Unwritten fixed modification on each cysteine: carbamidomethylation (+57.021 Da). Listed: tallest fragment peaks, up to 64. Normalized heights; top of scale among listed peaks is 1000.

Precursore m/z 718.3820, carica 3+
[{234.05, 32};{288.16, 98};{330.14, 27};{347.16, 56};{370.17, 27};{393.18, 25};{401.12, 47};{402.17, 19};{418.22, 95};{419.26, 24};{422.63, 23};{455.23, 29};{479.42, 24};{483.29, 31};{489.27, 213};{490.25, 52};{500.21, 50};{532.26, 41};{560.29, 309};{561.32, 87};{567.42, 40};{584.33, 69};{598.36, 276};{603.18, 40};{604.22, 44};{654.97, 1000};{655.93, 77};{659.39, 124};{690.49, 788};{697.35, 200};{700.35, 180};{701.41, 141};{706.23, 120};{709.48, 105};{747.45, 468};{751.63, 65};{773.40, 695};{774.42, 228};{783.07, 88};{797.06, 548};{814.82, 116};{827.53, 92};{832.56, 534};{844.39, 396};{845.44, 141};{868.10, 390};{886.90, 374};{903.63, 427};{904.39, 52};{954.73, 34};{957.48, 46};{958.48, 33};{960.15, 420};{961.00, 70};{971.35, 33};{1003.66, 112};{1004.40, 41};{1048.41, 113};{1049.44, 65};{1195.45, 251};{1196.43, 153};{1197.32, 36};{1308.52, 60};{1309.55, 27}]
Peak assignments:
234.05,y2
347.16,y3
418.22,y4
489.27,y5
560.29,y6
659.39,y7
773.40,y9
844.39,y10
422.63,y10^2+
957.48,y11
479.42,y11^2+
797.06,b16^2+
401.12,y4-17
419.26,y4 13C
490.25,y5 13C
561.32,y6 13C
774.42,y9 13C
845.44,y10 13C
958.48,y11 13C
Best candidate: (carb)-TDAAVSFAKDFLAGGVAAAISK
How sure: 0.45

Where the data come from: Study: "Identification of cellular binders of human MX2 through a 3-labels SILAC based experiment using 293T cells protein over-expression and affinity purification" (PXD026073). The biological material was derived from Homo sapiens. Experimental condition: strain: 293T; material: cell lysate; extract: streptavidin affinity purification. Enzymatic digestion was performed using trypsin. Instrument: LTQ Orbitrap Velos. Fragments were measured at unit resolution, so match them within 0.5 m/z.